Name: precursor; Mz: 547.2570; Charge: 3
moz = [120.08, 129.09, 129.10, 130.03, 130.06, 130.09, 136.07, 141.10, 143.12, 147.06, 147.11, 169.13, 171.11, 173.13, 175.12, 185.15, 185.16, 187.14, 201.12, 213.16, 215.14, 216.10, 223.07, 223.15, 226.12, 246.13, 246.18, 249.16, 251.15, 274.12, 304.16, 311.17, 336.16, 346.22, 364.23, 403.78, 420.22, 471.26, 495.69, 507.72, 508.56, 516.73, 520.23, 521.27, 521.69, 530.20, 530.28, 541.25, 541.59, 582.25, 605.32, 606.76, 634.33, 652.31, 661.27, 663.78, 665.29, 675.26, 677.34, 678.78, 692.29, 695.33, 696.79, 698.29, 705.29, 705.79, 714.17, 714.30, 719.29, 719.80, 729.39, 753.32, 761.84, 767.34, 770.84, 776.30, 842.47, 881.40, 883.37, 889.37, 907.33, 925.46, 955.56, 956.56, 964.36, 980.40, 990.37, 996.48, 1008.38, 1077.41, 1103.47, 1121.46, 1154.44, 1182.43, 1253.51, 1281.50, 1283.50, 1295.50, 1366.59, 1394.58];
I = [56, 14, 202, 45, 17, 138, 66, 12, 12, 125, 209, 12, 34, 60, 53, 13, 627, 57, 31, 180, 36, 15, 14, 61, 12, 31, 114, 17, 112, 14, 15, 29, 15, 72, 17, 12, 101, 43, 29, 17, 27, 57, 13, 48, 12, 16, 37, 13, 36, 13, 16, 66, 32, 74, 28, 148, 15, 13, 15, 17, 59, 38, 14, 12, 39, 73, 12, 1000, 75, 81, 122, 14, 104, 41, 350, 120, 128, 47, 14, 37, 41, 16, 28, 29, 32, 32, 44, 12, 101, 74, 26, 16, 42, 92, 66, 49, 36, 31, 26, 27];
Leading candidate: VLTNC[+71.0371]RDDMTC[+71.0371]VK (very strong)
Modifications: propionamide on C5 and propionamide on C11 | Calculated monoisotopic mass: 1638.7528 Da | Precursor mass error: -2.2 ppm | Backbone bonds with an ion: 10 of 12 | Protein match: 4-trimethylaminobutyraldehyde dehydrogenase (ALDH9A1, P49189) | Location: 377-389 | Taxon: Homo sapiens | Peptide ends: one end was not made by the enzyme | Order not shown by the fragments: C5-D7
Interpreted peaks:
m/z 129.10: y1-H2O
m/z 130.09: y1-NH3
m/z 147.11: y1
m/z 185.16: a2
m/z 187.14: internal LT-CO
m/z 213.16: b2
m/z 215.14: internal LT
m/z 216.10: internal TN
m/z 246.13: internal C[+71.0371]V-CO
m/z 246.18: y2
m/z 274.12: internal C[+71.0371]V
m/z 420.22: y3
m/z 521.27: y4
m/z 541.25: precursor-H2O^3+
m/z 606.76: y9^2+
m/z 652.31: y5
m/z 663.78: y10^2+
m/z 705.29: y11-H2O^2+
m/z 705.79: y11-NH3^2+
m/z 714.30: y11^2+
m/z 761.84: y12-H2O^2+
m/z 767.34: y6
m/z 770.84: y12^2+
m/z 1394.58: b11

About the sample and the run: organism=Homo sapiens. Recorded for this sample: material: brain tissue, Brodmann area 39; extract: sarkosyl-insoluble fraction; clinical group: Pick's disease. Digestion: trypsin. Fragmentation was carried out by HCD, with Q Exactive HF as the instrument.